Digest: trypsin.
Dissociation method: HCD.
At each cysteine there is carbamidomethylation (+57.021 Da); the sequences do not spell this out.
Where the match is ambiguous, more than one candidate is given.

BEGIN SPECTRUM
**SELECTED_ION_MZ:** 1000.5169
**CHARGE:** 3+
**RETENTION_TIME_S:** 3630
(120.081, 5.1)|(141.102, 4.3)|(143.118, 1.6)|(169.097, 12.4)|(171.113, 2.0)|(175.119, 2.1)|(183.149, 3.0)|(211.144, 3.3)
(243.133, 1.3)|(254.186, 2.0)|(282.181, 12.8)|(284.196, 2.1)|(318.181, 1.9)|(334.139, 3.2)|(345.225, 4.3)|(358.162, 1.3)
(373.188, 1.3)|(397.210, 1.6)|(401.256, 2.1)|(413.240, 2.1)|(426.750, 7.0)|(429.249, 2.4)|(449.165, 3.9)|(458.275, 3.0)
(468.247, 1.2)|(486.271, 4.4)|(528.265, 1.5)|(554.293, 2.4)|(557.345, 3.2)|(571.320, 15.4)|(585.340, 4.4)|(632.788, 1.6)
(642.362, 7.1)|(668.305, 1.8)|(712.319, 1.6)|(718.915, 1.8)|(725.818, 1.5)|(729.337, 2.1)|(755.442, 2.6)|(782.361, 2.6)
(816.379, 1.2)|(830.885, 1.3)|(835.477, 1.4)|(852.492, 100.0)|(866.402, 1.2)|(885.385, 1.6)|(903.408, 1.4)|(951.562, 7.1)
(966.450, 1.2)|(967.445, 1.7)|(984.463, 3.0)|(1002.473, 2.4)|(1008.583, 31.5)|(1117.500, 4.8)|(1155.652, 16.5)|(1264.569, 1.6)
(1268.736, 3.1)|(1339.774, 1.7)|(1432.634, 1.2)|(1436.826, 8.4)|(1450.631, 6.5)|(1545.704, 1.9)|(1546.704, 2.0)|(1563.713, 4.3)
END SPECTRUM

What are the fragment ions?
  175.119 y_1 +R
  345.225 y_3 +GI
  571.320 y_5 +PE
  642.362 y_6 +A
  755.442 y_7 +L
  852.492 y_8 +P
  426.750 y_8²⁺
  951.562 y_9 +V
  1008.583 y_10 +G
  1155.652 y_11 +F
  1268.736 y_12 +L
  1339.774 y_13 +A
  1436.826 y_14 +P
  718.915 y_14²⁺
  171.113 b_2 +AV
  284.196 b_3 +L
  413.240 b_4 +E
  528.265 b_5 +D
  729.337 b_7 +NS
  816.379 b_8 +S
  903.408 b_9 +S
  1002.473 b_10 +V
  1117.500 b_11 +D
  1264.569 b_12 +F
  1450.631 b_14 +AD
  1563.713 b_15 +L
  554.293 y_5-NH3
  712.319 b_7-NH3
  984.463 b_10-H2O
  1432.634 b_14-H2O
  1545.704 b_15-H2O
  143.118 a_2
  141.102 int(PA-CO)
  169.097 int(PA)
  183.149 int(LP-CO)
  211.144 int(LP)
  243.133 int(LE)
  282.181 int(LPA)
  318.181 int(LFG)
  334.139 int(DFA)
  358.162 int(LED)
  397.210 int(ADLP)
  429.249 int(PALF)
  449.165 int(DFAD)
  486.271 int(PALFG)
  585.340 int(PALFGV)
  120.081 immonium F
  1546.704 b_15-H2O+i

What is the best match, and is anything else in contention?
AVLEDNSSSVDFADLPALFGVPLAPEGIR
Match probability: 0.99

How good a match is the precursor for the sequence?
Against the calculated m/z of 1000.5169, the error is 0.0 ppm.

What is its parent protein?
E3 ubiquitin-protein ligase ZNRF4 (ZNRF4, Q8WWF5), residues 102 to 130.

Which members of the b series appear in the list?
b2, b3, b4, b5, b7, b8, b9, b10, b11, b12, b14 and b15.

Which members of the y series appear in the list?
y1, y3, y5, y6, y7, y8, y9, y10, y11, y12, y13 and y14.